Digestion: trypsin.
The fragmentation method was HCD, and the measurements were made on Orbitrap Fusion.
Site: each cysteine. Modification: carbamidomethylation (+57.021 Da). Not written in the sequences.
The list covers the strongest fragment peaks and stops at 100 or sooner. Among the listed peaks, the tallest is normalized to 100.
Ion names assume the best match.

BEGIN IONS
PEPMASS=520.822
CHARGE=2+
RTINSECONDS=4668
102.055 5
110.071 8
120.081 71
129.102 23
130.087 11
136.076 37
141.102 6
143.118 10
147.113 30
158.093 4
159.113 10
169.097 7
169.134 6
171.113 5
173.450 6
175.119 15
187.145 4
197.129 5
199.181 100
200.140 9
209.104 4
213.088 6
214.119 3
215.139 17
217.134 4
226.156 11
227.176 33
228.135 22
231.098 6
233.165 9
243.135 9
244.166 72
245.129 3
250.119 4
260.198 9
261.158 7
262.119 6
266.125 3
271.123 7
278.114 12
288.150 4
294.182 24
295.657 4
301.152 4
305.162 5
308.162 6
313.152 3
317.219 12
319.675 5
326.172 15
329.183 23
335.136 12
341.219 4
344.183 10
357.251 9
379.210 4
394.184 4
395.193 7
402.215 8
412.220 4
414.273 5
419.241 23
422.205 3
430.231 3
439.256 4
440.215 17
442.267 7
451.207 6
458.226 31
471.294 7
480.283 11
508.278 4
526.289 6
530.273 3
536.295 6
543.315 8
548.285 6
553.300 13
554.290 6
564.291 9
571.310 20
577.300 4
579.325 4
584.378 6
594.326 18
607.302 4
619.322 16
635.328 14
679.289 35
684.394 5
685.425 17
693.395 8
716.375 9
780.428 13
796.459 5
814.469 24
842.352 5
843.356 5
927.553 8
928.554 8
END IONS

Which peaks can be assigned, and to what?
102.06 imm. E, 129.10 y1-H2O, 130.09 y1-NH3, 147.11 y1, 199.18 a2, 226.16 y2-H2O, 227.18 b2, 244.17 y2, 326.17 internal-LET-H2O, 329.18 internal-TLN, 341.22 internal-LNI, 344.18 internal-LET, 357.25 y3, 439.26 b4-H2O, 442.27 internal-TLNI, 458.23 internal-ETLN, 471.29 y4, 584.38 y5, 684.39 b6, 685.43 y6, 796.46 y7-H2O, 814.47 y7, 927.55 y8, 928.55 y8 iso1

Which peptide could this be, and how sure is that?
#1 ILETLNIPK, probability 0.99
Likely co-fragmented peptide: GQAHGLAFSVNYGIK (3+), giving 260.20 y2, 317.22 y3, 394.18 b4, 451.21 b5, 480.28 y4, 564.29 b6, 594.33 y5, 635.33 b7, 693.40 y6, 780.43 y7